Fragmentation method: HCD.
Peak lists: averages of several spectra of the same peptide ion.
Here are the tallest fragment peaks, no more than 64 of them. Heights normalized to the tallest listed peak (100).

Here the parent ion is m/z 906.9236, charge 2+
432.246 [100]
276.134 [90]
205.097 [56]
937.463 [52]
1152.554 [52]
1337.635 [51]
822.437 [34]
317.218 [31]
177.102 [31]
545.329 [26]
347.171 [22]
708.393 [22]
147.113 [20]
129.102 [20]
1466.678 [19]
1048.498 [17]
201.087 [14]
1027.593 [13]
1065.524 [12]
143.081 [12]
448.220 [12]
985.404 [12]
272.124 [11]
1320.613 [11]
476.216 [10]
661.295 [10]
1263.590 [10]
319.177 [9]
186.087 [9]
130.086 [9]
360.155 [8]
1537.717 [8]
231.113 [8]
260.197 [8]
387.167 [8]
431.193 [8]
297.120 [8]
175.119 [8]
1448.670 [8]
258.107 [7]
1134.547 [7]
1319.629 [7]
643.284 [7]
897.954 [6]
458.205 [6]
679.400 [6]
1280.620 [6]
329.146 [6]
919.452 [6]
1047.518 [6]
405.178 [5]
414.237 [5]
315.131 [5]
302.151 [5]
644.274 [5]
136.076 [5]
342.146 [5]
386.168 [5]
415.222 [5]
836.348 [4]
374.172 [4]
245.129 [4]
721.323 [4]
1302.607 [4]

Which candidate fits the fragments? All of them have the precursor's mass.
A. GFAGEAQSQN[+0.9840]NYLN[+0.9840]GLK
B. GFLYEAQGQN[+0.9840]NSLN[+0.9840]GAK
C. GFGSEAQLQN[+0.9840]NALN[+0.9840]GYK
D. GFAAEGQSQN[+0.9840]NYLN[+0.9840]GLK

D - GFAAEGQSQN[+0.9840]NYLN[+0.9840]GLK. b and y ions matched in the spectrum: 15 for A, 2 for B, 3 for C and 19 for D.

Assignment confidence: 95%
Other contenders: GFAAEGQSQNN[+0.9840]YLN[+0.9840]GLK - 5%
Explained peaks (first sequence):
129.102 y1-H2O
130.086 y1-NH3
136.076 immonium Y
143.081 AA internal
147.113 y1
177.102 a2
186.087 GQ internal
201.087 AE internal
205.097 b2
258.107 AEG internal
260.197 y2
272.124 AAE internal
276.134 b3
297.120 EGQ-H2O internal
315.131 EGQ internal
317.218 y3
319.177 a4
329.146 AAEG internal
347.171 b4
386.168 AEGQ internal
414.237 y4-H2O
415.222 y4-NH3
432.246 y4
448.220 a5
458.205 b5-H2O
476.216 b5
545.329 y5
643.284 b7-H2O
644.274 b7-NH3
661.295 b7
708.393 y6
822.437 y7
937.463 y8
1048.498 y9-NH3
1065.524 y9
1134.547 y10-H2O
1152.554 y10
1263.590 y11-NH3
1280.620 y11
1319.629 y12-H2O
1320.613 y12-NH3
1337.635 y12
1448.670 y13-H2O
1466.678 y13
1537.717 y14